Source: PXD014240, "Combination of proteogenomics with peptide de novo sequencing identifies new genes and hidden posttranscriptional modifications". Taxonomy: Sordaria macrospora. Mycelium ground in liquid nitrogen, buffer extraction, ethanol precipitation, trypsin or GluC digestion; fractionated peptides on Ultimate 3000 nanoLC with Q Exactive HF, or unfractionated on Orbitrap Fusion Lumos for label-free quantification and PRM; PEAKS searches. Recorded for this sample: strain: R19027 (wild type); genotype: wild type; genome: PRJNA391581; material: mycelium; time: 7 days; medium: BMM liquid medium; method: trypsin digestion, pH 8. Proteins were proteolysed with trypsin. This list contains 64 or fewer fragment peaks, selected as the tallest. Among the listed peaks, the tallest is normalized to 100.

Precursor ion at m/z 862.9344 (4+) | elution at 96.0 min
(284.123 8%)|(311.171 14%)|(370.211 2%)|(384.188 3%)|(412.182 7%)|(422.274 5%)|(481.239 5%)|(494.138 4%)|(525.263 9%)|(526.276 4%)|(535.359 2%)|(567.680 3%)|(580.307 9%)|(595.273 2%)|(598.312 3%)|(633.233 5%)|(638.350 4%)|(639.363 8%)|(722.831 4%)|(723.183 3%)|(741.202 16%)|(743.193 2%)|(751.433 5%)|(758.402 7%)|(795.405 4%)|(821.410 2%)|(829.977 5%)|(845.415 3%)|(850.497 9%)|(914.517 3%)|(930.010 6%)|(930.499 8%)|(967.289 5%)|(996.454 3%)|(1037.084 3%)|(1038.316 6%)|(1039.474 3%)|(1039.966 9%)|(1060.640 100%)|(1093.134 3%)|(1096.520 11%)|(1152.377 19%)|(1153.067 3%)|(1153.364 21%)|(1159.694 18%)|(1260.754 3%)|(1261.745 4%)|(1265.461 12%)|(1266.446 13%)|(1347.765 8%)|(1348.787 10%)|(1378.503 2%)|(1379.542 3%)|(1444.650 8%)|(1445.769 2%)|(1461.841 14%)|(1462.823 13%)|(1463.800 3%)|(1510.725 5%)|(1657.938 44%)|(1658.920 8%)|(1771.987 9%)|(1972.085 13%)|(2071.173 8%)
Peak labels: 422.27 y3; 535.36 y4; 751.43 y6; 850.50 y7; 1060.64 y9; 1159.69 y10; 1260.75 y11; 1347.77 y12; 1461.84 y13; 1657.94 y15; 1771.99 y16; 930.01 y17^2; 1972.09 y18; 2071.17 y19; 494.14 b4; 741.20 b6; 967.29 b8; 1038.32 b9; 1152.38 b10; 1265.46 b11; 723.18 b6-H2O; 311.17 internal NPV; 412.18 internal PEAN; 525.26 internal PEANI; 638.35 internal PEANIL
Leading candidate: AC[+119.0041]AESC[+57.0215]PEANILVISNPVNSTVPIVSEIFKK
Assignment confidence: 85%
Also possible: another sequence or form 15%
Modified residues: cysteinylation on C2 and carbamidomethylation on C6; Molecular formula: C149H246N38O49S3; Calculated mass: 3447.7088 Da; Bonds covered: 20 of 30; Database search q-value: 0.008; Protein's organism: Sordaria macrospora; Observed mass: 3447.708 Da